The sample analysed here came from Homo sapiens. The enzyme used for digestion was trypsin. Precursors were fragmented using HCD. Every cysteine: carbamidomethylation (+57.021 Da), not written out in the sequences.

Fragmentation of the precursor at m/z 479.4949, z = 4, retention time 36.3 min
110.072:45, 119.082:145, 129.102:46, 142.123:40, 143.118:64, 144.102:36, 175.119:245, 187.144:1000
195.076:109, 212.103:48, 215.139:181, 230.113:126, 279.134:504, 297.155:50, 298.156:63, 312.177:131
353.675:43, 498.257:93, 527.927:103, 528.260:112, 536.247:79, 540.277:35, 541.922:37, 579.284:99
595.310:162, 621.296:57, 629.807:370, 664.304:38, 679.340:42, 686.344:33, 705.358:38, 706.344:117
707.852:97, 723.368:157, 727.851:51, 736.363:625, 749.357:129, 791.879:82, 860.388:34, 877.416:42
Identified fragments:
175.119  y1 +R
312.177  y2 +H
498.257  y3 +W
595.310  y4 +P
298.156  y4 2+
723.368  y5 +Q
579.284  y8 2+ +YRD
629.807  y9 2+ +T
679.340  y10 2+ +V
707.852  y11 2+ +G
736.363  y12 2+ +G
215.139  b2 +TL
706.344  y5-NH3
353.675  y5-NH3 2+
621.296  y9-NH3 2+
727.851  y12-NH3 2+
791.879  y13-NH3 2+
540.277  b6-H2O
187.144  a2
212.103  internal TQ-H2O
230.113  internal TQ
536.247  internal TYRD
110.072  immonium H
First choice: TLTQGGVTYRDQPWHR [99%]
Mods: none
Calculated mass: 1913.9496 Da
Intensity explained: 72%
Backbone bonds with an ion: 11 of 15
Observed mass: 1913.950 Da
Order taken from the database: T1-L2, T3-Q4, Y9-D11